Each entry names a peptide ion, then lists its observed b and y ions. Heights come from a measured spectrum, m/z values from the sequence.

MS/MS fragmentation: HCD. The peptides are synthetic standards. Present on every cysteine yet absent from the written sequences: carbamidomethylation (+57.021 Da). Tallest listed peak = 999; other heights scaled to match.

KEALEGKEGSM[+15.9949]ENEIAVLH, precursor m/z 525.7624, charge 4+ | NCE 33
	156.077/999 (y(1))
	220.137/12 (y(4) 2+)
	258.145/22 (b(2))
	269.161/205 (y(2))
	276.679/14 (y(5) 2+)
	329.182/27 (b(3))
	368.229/64 (y(3))
	439.266/236 (y(4))
	442.266/43 (b(4))
	443.237/16 (b(8) 2+)
	471.748/11 (b(9) 2+)
	515.264/28 (b(10) 2+)
	516.900/17 (b(14) 3+)
	552.350/66 (y(5))
	571.309/46 (b(5))
	578.273/8 (b(16) 3+)
	579.777/11 (y(10) 2+)
	588.782/23 (b(11) 2+)
	628.330/27 (b(6))
	653.303/64 (b(12) 2+)
	681.393/24 (y(6))
	710.325/30 (b(13) 2+)
	774.846/31 (b(14) 2+)
	885.468/8 (b(8))
	886.430/8 (y(16) 2+)

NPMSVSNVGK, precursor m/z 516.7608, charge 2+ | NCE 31
	147.113/71 (y(1))
	204.134/286 (y(2))
	212.103/189 (b(2))
	303.203/102 (y(3))
	343.143/171 (b(3))
	411.213/71 (y(8) 2+)
	417.246/93 (y(4))
	430.175/19 (b(4))
	459.739/726 (y(9) 2+)
	504.278/636 (y(5))
	603.346/279 (y(6))
	690.378/999 (y(7))
	730.319/11 (b(7))
	821.419/464 (y(8))
	829.387/15 (b(8))
	918.471/45 (y(9))

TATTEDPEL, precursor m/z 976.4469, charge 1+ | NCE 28
	173.092/63 (b(2))
	261.145/42 (y(2))
	274.140/110 (b(3))
	358.197/999 (y(3))
	375.187/39 (b(4))
	473.224/330 (y(4))
	504.230/68 (b(5))
	602.267/32 (y(5))
	619.257/428 (b(6))
	703.314/49 (y(6))
	716.310/25 (b(7))
	804.362/59 (y(7))
	845.352/88 (b(8))
	875.399/6 (y(8))

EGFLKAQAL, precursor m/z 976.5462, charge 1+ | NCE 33
	187.071/216 (b(2))
	334.140/999 (b(3))
	447.224/196 (b(4))
	530.330/349 (y(5))
	575.319/79 (b(5))
	643.414/80 (y(6))
	646.356/563 (b(6))
	774.414/216 (b(7))
	845.452/179 (b(8))

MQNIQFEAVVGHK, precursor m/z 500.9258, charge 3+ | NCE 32
	147.113/94 (y(1))
	220.634/32 (y(4) 2+)
	260.106/535 (b(2))
	270.169/71 (y(5) 2+)
	284.172/250 (y(2))
	305.687/89 (y(6) 2+)
	341.193/645 (y(3))
	370.208/25 (y(7) 2+)
	374.149/575 (b(3))
	440.262/881 (y(4))
	443.743/82 (y(8) 2+)
	487.233/534 (b(4))
	507.772/59 (y(9) 2+)
	539.330/518 (y(5))
	564.314/44 (y(10) 2+)
	610.367/999 (y(6))
	615.292/361 (b(5))
	621.336/77 (y(11) 2+)
	685.365/33 (y(12) 2+)
	739.410/416 (y(7))
	762.360/119 (b(6))
	886.478/484 (y(8))
	891.403/29 (b(7))
	962.440/30 (b(8))
	1014.537/167 (y(9))
	1061.508/6 (b(9))
	1127.621/21 (y(10))

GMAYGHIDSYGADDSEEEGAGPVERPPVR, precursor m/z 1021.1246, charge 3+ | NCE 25
	175.119/115 (y(1))
	189.069/101 (b(2))
	260.106/173 (b(3))
	312.701/116 (y(5) 2+)
	468.293/106 (y(4))
	475.283/43 (y(8) 2+)
	567.823/163 (y(11) 2+)
	617.250/292 (b(6))
	632.344/45 (y(12) 2+)
	696.865/85 (y(13) 2+)
	730.334/451 (b(7))
	804.902/326 (y(15) 2+)
	845.361/163 (b(8))
	862.416/328 (y(16) 2+)
	919.929/57 (y(17) 2+)
	955.448/49 (y(18) 2+)
	983.959/284 (y(19) 2+)
	1065.490/171 (y(20) 2+)
	1095.456/79 (b(10))
	1109.006/448 (y(21) 2+)
	1166.520/999 (y(22) 2+)
	1223.062/577 (y(23) 2+)
	1291.591/190 (y(24) 2+)
	1297.540/52 (b(25) 2+)
	1320.102/335 (y(25) 2+)
	1338.542/68 (b(13))
	1401.634/66 (y(26) 2+)
	1437.152/38 (y(27) 2+)
	1444.127/51 (b(28) 2+)
	1453.569/95 (b(14))
	1669.643/40 (b(16))